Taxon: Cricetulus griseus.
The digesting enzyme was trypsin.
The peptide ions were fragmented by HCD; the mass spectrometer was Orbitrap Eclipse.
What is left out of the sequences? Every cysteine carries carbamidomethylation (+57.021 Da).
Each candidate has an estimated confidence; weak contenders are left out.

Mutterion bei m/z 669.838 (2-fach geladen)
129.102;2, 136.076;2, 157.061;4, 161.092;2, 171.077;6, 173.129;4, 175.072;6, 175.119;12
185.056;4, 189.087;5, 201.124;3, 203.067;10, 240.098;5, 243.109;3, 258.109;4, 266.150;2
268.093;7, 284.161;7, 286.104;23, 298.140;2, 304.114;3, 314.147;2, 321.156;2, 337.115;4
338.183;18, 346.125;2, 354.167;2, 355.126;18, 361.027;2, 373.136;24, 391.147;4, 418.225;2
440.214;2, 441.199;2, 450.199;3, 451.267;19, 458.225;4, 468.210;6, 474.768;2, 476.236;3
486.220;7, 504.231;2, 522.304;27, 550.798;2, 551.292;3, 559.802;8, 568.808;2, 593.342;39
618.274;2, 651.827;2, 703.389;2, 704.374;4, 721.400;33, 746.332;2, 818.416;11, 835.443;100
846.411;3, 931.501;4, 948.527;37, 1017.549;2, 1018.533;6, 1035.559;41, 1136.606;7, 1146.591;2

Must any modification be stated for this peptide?
No, none.

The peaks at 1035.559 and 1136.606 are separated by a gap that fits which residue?
Observed 101.047, residue mass 101.048, matched to threonine (T).

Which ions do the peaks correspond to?
175.12 y1 +R
338.18 y2 +Y
451.27 y3 +L
522.30 y4 +A
593.34 y5 +A
721.40 y6 +Q
835.44 y7 +N
418.23 y7^2+
948.53 y8 +L
474.77 y8^2+
1035.56 y9 +S
1136.61 y10 +T
568.81 y10^2+
203.07 b2 +DS
304.11 b3 +T
391.15 b4 +S
504.23 b5 +L
618.27 b6 +N
746.33 b7 +Q
321.16 y2-17
704.37 y6-17
818.42 y7-17
931.50 y8-17
1017.55 y9-18
1018.53 y9-17
559.80 y10-18^2+
185.06 b2-18
286.10 b3-18
373.14 b4-18
486.22 b5-18
175.07 a2
476.24 a5
161.09 int ST-28
171.08 int ST-18
173.13 int SL-28
189.09 int ST
201.12 int SL
243.11 int NQ
314.15 int NQA
136.08 Y immonium

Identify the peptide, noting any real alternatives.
{"DSTSLNQAALYR": 0.99}

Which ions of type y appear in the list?
y1, y2, y3, y4, y5, y6, y7, y8, y9 and y10.

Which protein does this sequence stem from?
Peroxisomal multifunctional enzyme type 2 (H671_2g5588, A0A061IM51), residues 494 to 505; it is shared, with other genes numbering 2.